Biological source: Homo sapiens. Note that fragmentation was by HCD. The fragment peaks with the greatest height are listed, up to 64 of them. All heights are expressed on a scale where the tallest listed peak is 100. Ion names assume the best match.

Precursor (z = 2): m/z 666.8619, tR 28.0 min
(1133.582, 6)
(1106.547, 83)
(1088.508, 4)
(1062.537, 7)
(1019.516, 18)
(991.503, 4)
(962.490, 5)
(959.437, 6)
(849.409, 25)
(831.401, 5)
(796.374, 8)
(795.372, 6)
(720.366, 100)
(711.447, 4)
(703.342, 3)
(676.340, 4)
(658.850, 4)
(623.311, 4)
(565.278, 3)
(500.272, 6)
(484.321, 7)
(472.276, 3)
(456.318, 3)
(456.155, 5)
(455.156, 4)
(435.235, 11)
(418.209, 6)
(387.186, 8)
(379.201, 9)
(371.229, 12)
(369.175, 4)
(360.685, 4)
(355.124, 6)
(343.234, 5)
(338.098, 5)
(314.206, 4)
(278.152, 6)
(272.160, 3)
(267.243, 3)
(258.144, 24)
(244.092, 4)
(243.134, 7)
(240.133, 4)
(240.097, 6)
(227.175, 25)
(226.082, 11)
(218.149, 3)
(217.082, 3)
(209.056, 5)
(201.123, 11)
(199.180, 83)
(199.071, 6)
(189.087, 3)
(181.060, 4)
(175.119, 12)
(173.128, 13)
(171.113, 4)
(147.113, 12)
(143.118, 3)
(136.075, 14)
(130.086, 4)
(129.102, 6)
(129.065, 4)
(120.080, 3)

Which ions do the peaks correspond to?
y1 175.119
y3 435.235
y5 623.311
y6 720.366
y6^2 360.685
y7 849.409
y8 962.490
y9 1019.516
y10 1106.547
b2 227.175
b3 314.206
b4 371.229
y3-NH3 418.209
y6-NH3 703.342
y7-H2O 831.401
a2 199.180
a4 343.234
internal GL-CO 143.118
internal GL 171.113
internal IS-CO 173.128
internal ST 189.087
internal IS 201.123
internal ISG-H2O 240.133
internal LE 243.134
internal ISG 258.144
internal SGLE 387.186
Y immonium 136.075

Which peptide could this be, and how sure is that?
* LISGLEPSTPYR 99%

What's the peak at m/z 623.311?
m/z 623.311 represents y5, namely the last 5 residues (STPYR), charge 1+.

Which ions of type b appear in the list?
b2, b3 and b4.

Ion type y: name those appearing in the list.
y1, y3, y5, y6, y7, y8, y9 and y10.